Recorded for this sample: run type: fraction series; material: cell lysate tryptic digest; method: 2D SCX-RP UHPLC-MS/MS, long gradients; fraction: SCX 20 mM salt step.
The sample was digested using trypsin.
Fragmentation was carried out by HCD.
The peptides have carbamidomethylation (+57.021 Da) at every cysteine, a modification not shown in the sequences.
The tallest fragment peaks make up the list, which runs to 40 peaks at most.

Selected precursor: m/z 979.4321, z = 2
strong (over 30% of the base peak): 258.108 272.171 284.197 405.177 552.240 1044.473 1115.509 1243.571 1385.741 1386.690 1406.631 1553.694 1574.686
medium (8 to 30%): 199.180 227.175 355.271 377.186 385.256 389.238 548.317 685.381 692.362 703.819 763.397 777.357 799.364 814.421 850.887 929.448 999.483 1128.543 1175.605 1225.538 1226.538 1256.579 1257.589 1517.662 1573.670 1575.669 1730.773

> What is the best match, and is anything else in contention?
(+43.01)-DVFFYQADDEHYIPR - high

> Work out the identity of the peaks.
- 258.11: b2
- 272.17: y2
- 377.19: a3
- 385.26: y3
- 405.18: b3
- 548.32: y4
- 552.24: b4
- 685.38: y5
- 703.82: y11++
- 777.36: y12++
- 814.42: y6
- 850.89: y13++
- 929.45: y7
- 1044.47: y8
- 1115.51: y9
- 1226.54: y10-NH3
- 1243.57: y10
- 1406.63: y11
- 1553.69: y12
Further peaks fit a co-eluting peptide: ILGVGMEEQSICSYLEK (2+, m/z 978.47): b2 227.18, b3 284.20, y3 389.24, y6 799.36, y8 999.48, y10 1256.58